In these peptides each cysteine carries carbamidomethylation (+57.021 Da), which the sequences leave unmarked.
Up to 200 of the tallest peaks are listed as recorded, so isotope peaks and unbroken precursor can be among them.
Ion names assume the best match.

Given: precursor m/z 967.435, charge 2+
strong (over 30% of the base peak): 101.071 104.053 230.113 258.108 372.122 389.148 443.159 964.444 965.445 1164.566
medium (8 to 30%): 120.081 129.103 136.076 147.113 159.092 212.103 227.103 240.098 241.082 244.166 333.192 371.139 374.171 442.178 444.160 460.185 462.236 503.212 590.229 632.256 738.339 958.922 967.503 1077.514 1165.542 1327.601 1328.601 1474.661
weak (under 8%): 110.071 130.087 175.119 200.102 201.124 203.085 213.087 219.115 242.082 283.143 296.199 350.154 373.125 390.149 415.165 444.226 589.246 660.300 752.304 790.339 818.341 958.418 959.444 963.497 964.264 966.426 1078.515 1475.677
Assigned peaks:
- y1, 147.113
- y2, 333.192
- y3, 462.236
- y5, 738.339
- y7, 964.444
- y8, 1077.514
- y9, 1164.566
- y10, 1327.601
- y11, 1474.661
- b2, 258.108
- b3, 389.148
- b4, 460.185
- y1-H2O, 129.103
- y1-NH3, 130.087
- y3-H2O, 444.226
- b2-H2O, 240.098
- b2-NH3, 241.082
- b3-H2O, 371.139
- b3-NH3, 372.122
- b4-H2O, 442.178
- b4-NH3, 443.159
- b5-H2O, 589.246
- b5-NH3, 590.229
- b6-H2O, 752.304
- a1, 101.071
- a2, 230.113
- prec-H2O²⁺, 958.418
- prec-NH3²⁺, 958.922
- internal SL, 201.124
- internal MA, 203.085
- internal PE, 227.103
- internal MAF, 350.154
- internal PEF, 374.171
- internal PEFE, 503.212
- internal PEFEE, 632.256
- M immonium, 104.053
- F immonium, 120.081
- Y immonium, 136.076
- W immonium, 159.092
- b2-NH3+i, 242.082
- b3-NH3+i, 373.125
- b3+i, 390.149
- b4-NH3+i, 444.160
- y7+i, 965.445
- y8+i, 1078.515
- y10+i, 1328.601
- y11+i, 1475.677
Call: QEMAFYSLPEFEEWK
Estimated confidence: 0.99
PTMs: none
Elemental formula: C91H124N18O27S
Explained intensity: 87%
Bond coverage: 11 of 14
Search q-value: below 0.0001
Protein's organism: Homo sapiens
Residues the ladder does not order: Q1-E2, P9-E10, F11-E12

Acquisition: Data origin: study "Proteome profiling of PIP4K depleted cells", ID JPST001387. Species of origin: Homo sapiens. Recorded for this sample: strain: U2OS; material: cells. Enzyme: trypsin. Measured on Q Exactive.